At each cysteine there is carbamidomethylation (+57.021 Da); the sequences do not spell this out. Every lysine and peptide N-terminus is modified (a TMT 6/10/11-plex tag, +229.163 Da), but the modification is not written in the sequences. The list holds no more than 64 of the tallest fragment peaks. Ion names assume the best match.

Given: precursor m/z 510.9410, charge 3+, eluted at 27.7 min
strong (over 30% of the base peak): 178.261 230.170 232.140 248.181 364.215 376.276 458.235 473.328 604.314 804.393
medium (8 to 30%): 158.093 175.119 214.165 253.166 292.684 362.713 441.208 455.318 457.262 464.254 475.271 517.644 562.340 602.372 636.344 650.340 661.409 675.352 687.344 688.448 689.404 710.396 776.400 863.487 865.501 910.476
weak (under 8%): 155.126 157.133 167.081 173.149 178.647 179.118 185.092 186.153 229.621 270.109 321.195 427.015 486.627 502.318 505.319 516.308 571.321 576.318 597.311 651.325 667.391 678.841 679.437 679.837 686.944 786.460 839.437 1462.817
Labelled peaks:
175.12  y1
232.14  y2
458.24  y4
229.62  y4++
364.22  y6++
464.25  y8++
475.27  b3
604.31  b4
675.35  b5
804.39  b6
650.34  b10++
158.09  y1-NH3
441.21  y4-NH3
597.31  y5-NH3
710.40  y6-NH3
839.44  y7-NH3
910.48  y8-NH3
457.26  b3-H2O
576.32  a4
776.40  a6
230.17  whole tag
Hits:
1) SGTEAELRPEGR - 0.99
Molecular formula: C60[13C]4H108N19[15N]O23 | Precursor mass error: +0.7 ppm | Bonds covered: 7 of 11 | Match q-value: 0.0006 | Measured neutral mass: 1529.801 Da | Stretches of unproven order: S1-T3, L7-R8, P9-E10

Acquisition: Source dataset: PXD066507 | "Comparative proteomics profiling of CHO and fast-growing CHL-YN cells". The biological material was derived from Cricetulus griseus. The proteins underwent trypsin digestion. Instrument: Orbitrap Fusion Lumos (fragmentation by HCD).